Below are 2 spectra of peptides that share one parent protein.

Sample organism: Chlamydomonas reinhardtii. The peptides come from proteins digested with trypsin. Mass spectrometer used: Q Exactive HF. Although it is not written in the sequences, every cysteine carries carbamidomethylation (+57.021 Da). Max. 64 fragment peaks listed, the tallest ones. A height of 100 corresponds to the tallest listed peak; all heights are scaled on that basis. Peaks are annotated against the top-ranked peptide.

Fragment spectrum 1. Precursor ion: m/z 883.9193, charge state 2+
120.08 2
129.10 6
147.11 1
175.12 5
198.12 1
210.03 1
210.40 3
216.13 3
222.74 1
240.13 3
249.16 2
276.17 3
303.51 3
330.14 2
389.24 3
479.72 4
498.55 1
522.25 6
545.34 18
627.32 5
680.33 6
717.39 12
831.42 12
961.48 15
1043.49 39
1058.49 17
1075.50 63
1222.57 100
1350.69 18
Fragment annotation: 175.12 -> y1 +R, 276.17 -> y2 +T, 389.24 -> y3 +I, 545.34 -> y5 +GV, 717.39 -> y7 +GD, 831.42 -> y8 +N, 1075.50 -> y10 +DE, 1222.57 -> y11 +F, 1350.69 -> y12 +K, 330.14 -> b3 +[Gln->pyro-Glu]-QAF, 1058.49 -> y10-NH3, 198.12 -> SK-H2O internal, 216.13 -> SK internal, 120.08 -> immonium F
ID: [Gln->pyro-Glu]-QAFSKFDENGDGVITR (confidence 99%)

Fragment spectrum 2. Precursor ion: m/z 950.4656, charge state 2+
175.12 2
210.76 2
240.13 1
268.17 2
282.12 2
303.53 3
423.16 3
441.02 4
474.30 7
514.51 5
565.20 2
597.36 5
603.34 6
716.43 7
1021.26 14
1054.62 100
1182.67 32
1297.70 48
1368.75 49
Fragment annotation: 175.12 -> y1 +R, 474.30 -> y4 +VLS, 603.34 -> y5 +E, 716.43 -> y6 +L, 1054.62 -> y9 +PIQ, 1182.67 -> y10 +Q, 1297.70 -> y11 +D, 1368.75 -> y12 +A
ID: ENGCAADQPIQLEVLSR (confidence 99%)

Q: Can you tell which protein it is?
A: Uncharacterized protein (CHLRE_17g705000v5, A8IPQ9).

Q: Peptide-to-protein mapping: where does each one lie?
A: ENGCAADQPIQLEVLSR (431-447), QAFSKFDENGDGVITR (552-567).

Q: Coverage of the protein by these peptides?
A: The coverage comes to 33 of 613 residues, or 5%.